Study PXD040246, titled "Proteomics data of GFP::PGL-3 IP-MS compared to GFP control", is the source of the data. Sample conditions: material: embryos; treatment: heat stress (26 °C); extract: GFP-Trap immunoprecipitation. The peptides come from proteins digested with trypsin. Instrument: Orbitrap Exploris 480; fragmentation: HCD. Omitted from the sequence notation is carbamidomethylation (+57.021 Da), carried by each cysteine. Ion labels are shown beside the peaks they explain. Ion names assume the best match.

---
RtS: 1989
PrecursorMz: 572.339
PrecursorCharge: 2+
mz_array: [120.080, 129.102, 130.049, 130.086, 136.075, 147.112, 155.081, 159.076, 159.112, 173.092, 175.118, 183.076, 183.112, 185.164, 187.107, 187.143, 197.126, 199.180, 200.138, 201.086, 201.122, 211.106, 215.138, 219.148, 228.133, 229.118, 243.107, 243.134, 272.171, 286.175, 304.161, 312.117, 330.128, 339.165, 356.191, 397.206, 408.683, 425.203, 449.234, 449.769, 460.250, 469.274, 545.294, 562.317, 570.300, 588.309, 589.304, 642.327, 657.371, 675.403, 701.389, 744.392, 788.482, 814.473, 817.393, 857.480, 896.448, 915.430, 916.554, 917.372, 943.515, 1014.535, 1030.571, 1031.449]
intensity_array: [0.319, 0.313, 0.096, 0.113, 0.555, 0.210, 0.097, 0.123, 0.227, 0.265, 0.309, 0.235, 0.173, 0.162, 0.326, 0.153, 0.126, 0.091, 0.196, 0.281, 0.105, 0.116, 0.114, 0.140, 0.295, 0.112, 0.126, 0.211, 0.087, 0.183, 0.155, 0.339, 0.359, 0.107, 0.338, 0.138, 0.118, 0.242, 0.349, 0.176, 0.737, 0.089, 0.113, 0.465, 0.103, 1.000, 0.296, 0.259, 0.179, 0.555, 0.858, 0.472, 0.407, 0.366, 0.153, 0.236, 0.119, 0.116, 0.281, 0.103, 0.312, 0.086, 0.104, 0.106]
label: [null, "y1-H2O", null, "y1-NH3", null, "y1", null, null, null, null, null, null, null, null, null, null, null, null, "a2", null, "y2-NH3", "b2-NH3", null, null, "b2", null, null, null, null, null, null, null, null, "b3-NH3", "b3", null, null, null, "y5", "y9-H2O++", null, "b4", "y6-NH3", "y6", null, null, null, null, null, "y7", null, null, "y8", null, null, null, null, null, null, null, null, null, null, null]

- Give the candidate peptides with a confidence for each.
  1) INQLILGSSAK (prob. 0.99)

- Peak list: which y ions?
  y1, y5, y6, y7 and y8.

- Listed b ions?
  b2, b3 and b4.

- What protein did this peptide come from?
  Glutamine-dependent NAD(+) synthetase (qns-1, Q9XXK6), residues 216 to 226.